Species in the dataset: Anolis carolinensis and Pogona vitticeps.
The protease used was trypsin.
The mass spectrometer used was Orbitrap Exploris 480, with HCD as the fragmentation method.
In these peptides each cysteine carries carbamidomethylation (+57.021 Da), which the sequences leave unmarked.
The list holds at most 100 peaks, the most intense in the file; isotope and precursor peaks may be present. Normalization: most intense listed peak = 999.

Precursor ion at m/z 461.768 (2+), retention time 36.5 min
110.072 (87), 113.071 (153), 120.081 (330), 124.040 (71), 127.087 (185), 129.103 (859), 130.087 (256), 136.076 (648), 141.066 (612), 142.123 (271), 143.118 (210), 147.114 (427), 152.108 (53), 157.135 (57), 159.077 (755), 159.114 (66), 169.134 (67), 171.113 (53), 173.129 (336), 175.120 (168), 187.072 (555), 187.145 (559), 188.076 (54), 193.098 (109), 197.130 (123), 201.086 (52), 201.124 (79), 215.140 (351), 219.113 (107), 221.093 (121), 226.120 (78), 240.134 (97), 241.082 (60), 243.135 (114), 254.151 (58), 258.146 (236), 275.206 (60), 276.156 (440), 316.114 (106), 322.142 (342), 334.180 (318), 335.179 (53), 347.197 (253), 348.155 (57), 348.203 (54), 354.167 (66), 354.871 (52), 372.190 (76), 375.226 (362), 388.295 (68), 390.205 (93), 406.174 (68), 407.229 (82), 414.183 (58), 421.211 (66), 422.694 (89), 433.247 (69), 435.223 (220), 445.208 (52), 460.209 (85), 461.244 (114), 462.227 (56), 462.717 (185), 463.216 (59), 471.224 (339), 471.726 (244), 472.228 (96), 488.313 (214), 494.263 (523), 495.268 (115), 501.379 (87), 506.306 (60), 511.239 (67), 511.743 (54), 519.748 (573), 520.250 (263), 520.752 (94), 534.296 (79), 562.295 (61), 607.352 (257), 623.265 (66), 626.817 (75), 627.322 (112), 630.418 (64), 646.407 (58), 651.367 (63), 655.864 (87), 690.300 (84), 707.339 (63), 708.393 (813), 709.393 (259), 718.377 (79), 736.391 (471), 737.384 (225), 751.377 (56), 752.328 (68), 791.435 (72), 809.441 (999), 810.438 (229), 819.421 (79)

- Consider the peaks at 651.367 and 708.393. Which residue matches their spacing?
  The observed gap, 57.026, agrees with the residue mass of glycine (G), 57.021.

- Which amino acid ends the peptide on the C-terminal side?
  K (lysine).

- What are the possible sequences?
  ITGYIVEK [99%]

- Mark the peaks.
  129.10 -> y1-H2O+, 130.09 -> y1-NH3+, 136.08 -> imm Y, 147.11 -> y1+, 187.15 -> a2+, 197.13 -> b2-H2O+, 215.14 -> b2+, 254.15 -> b3-H2O+, 258.15 -> y2-H2O+, 276.16 -> y2+, 322.14 -> internal-TGY, 334.18 -> internal-GYI, 375.23 -> y3+, 407.23 -> a4+, 433.25 -> internal-GYIV, 435.22 -> b4+, 488.31 -> y4+, 651.37 -> y5+, 708.39 -> y6+, 709.39 -> y6+ M+1, 791.44 -> y7-H2O+, 809.44 -> y7+, 810.44 -> y7+ M+1

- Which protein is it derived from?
  Titin (A0A803TWP5, Anolis carolinensis), residues 114 to 121 (shared; other genes: 1).